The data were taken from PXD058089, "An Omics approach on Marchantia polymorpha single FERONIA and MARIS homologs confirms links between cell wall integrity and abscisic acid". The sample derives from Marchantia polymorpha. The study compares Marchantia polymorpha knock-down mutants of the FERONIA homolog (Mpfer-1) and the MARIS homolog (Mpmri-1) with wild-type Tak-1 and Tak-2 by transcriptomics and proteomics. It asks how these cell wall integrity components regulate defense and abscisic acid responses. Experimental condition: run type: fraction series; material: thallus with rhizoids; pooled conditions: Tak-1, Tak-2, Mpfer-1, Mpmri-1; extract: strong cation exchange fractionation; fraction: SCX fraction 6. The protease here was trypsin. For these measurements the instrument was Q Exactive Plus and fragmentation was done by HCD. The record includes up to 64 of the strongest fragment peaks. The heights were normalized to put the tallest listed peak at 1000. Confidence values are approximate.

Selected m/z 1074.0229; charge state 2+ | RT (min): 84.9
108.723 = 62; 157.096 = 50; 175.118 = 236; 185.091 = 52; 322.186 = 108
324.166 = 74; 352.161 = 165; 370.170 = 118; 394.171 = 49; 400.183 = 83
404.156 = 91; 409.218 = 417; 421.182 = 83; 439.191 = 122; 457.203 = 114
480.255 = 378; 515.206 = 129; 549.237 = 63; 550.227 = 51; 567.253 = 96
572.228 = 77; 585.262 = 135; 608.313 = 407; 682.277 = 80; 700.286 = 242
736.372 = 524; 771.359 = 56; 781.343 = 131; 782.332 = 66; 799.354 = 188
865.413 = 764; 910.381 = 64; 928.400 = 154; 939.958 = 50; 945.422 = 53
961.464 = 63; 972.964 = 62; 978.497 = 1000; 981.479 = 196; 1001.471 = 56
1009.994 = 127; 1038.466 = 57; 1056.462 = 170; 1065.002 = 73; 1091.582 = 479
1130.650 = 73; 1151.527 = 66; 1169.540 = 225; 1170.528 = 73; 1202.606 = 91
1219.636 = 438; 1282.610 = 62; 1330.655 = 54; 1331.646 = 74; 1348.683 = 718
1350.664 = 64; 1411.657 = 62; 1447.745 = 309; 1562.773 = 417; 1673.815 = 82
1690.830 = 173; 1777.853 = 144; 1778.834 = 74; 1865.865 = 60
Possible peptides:
#1 AGGPSSQDVEQILEQQASFR (confidence 0.99)
Molecular formula: C90H143N27O34
Theoretical neutral mass: 2146.0291 Da
Precursor error: +1.0 ppm
Share of listed intensity explained: 90%
Bond coverage: 17 of 19
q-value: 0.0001
Source protein: Nuclear pore protein (AXG93_4360s1360, A0A176W2U5)
Protein positions: 735-754
Protein's organism: Marchantia polymorpha
Order not fixed by the main ion series: A1-G2, P4-S5
Fragment assignments:
- 157.096: PS-CO internal
- 175.118: y1+
- 185.091: PS internal
- 322.186: y2+
- 352.161: b5-H2O+
- 370.170: b5+
- 400.183: PSSQ internal
- 409.218: y3+
- 439.191: b6-H2O+
- 457.203: b6+
- 480.255: y4+
- 515.206: PSSQD internal
- 567.253: b7-H2O+
- 585.262: b7+
- 608.313: y5+
- 682.277: b8-H2O+
- 700.286: b8+
- 736.372: y6+
- 771.359: a9+
- 781.343: b9-H2O+
- 782.332: b9-NH3+
- 799.354: b9+
- 865.413: y7+
- 910.381: b10-H2O+
- 928.400: b10+
- 961.464: y8-NH3+
- 972.964: y17-NH3++
- 978.497: y8+
- 981.479: y17++
- 1001.471: y18-NH3++
- 1009.994: y18++
- 1056.462: b11+
- 1065.002: parent-H2O++
- 1091.582: y9+
- 1151.527: b12-H2O+
- 1169.540: b12+
- 1202.606: y10-NH3+
- 1219.636: y10+
- 1282.610: b13+
- 1331.646: y11-NH3+
- 1348.683: y11+
- 1411.657: b14+
- 1447.745: y12+
- 1562.773: y13+
- 1673.815: y14-NH3+
- 1690.830: y14+
- 1777.853: y15+